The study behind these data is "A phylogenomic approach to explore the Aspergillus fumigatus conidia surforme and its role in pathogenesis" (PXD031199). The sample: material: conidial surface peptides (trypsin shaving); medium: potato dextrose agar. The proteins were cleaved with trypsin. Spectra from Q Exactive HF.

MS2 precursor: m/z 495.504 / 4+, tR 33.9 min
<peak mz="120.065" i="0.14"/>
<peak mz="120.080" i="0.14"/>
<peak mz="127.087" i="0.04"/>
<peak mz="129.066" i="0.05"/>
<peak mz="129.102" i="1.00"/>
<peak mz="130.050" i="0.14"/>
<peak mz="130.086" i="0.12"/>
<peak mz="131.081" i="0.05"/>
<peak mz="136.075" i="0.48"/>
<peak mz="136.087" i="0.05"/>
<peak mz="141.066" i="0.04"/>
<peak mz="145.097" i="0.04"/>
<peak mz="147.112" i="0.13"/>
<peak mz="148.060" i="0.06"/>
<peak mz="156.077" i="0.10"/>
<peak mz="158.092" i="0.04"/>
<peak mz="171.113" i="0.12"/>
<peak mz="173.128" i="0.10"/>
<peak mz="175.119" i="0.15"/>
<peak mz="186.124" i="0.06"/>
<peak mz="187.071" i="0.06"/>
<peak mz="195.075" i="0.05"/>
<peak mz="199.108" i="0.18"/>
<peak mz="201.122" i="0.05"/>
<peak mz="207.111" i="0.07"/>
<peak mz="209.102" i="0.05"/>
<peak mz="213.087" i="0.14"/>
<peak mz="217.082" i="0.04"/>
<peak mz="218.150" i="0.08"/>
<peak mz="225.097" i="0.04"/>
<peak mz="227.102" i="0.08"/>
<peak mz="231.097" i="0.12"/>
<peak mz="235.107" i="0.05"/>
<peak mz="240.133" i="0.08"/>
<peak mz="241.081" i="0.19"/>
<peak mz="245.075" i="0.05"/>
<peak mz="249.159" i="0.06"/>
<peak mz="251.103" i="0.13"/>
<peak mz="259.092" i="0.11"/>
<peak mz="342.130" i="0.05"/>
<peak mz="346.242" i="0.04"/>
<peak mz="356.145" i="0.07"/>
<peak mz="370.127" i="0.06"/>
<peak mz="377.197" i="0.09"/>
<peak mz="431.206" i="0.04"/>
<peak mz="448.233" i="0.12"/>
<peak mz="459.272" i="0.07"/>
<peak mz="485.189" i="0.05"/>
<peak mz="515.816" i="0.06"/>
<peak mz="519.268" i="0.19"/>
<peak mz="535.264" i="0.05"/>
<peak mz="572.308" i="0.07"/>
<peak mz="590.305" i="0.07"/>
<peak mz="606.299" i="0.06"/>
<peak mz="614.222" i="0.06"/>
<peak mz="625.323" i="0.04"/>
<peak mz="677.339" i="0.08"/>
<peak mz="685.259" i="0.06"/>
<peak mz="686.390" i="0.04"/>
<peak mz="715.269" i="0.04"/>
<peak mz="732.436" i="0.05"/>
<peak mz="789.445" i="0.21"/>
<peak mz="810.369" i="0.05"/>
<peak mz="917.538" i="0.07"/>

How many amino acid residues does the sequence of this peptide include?
17 residues.

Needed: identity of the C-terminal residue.
Residue: lysine (K).

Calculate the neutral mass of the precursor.
1977.987 Da; that is (m/z − 1.00728) times 4.

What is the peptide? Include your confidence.
TPEEEEAYIKGKEEKAK
How sure: 99%

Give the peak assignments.
147.11 = y1, 218.15 = y2, 346.24 = y3, 732.44 = y6, 789.45 = y7, 917.54 = y8, 459.27 = y8++, 515.82 = y9++, 199.11 = b2, 715.27 = b6, 129.10 = y1-H2O, 130.09 = y1-NH3, 201.12 = y2-NH3, 171.11 = a2, 356.15 = int. PEE, 485.19 = int. PEEE, 136.08 = imm Y

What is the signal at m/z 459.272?
m/z 459.272 is y8++: the last 8 residues (KGKEEKAK), charge 2+.